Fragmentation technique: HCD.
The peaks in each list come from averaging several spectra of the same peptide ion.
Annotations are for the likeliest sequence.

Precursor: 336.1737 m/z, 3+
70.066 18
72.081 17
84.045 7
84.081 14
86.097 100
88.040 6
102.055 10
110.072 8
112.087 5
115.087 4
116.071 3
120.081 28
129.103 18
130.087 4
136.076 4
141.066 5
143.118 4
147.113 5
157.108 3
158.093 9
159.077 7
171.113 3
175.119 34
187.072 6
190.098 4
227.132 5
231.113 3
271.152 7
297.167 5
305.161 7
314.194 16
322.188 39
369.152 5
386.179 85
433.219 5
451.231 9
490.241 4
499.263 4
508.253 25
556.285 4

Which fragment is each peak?
175.119 [y(1) +R], 322.188 [y(2) +F], 451.231 [y(3) +E], 508.253 [y(4) +G], 271.152 [b(3) +RGG], 386.179 [b(4) +D], 499.263 [b(5) +L], 556.285 [b(6) +G], 157.108 [y(1)-H2O], 158.093 [y(1)-NH3], 305.161 [y(2)-NH3], 433.219 [y(3)-H2O], 490.241 [y(4)-H2O], 369.152 [b(4)-NH3], 143.118 [int LG-CO], 159.077 [int GE-CO], 171.113 [int LG], 187.072 [int GE], 84.045 [imm(E-H2O)], 86.097 [imm(L/I)], 88.040 [imm(D)], 102.055 [imm(E)], 112.087 [imm(R-NH3)], 120.081 [imm(F)]

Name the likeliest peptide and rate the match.
RGGDLGEFR
Match probability: 0.99